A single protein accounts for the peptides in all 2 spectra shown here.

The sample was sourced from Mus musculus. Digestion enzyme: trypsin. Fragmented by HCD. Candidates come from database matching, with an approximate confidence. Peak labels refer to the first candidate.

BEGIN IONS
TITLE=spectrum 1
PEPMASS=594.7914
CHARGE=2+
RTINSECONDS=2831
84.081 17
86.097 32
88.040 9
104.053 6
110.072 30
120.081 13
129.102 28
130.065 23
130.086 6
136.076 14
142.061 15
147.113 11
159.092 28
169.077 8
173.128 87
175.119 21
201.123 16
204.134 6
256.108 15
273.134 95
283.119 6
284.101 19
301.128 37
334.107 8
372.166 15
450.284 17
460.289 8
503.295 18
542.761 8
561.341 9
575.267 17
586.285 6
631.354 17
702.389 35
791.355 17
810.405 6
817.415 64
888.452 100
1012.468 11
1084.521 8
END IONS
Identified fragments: {"888.452": "y8", "273.134": "a2", "817.415": "y7", "301.128": "b2", "702.389": "y6", "86.097": "immonium L/I", "159.092": "immonium W", "175.119": "y1", "284.101": "b2-NH3", "503.295": "y4", "631.354": "y5", "372.166": "b3", "88.040": "immonium D", "283.119": "b2-H2O"}
Peptide matches:
  NWADAQSQLR | 99%

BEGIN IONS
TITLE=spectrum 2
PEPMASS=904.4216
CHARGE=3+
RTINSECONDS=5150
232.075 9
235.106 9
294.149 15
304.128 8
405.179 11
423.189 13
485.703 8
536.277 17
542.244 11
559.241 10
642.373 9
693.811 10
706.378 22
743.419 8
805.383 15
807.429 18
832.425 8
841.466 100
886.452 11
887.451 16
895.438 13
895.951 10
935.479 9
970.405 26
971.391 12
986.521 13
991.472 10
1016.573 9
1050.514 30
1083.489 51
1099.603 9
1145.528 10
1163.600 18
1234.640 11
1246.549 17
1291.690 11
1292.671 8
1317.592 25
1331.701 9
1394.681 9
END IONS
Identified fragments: {"1083.489": "b10", "1050.514": "y9", "970.405": "b9", "1317.592": "b12", "706.378": "y6", "807.429": "y7", "1163.600": "y10", "1246.549": "b11", "536.277": "y4", "294.149": "y2", "986.521": "y9-CH4SO", "423.189": "y3", "1234.640": "y11", "542.244": "b10++", "405.179": "y3-H2O", "235.106": "internal YA", "935.479": "y8", "1099.603": "y10-CH4SO", "232.075": "internal AC(cam)", "1394.681": "y12", "485.703": "b9++"}
Peptide matches:
  TATNGHC(cam)IDIYAC(cam)ALDQTGLLEM(ox)K | 99%

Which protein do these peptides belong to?
Protein transport protein Sec23B (Sec23b, Q9D662).

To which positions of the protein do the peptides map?
TATNGHCIDIYACALDQTGLLEMK (340-363), NWADAQSQLR (504-513).

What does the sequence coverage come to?
Sequence coverage is 4% (34 of 767 residues).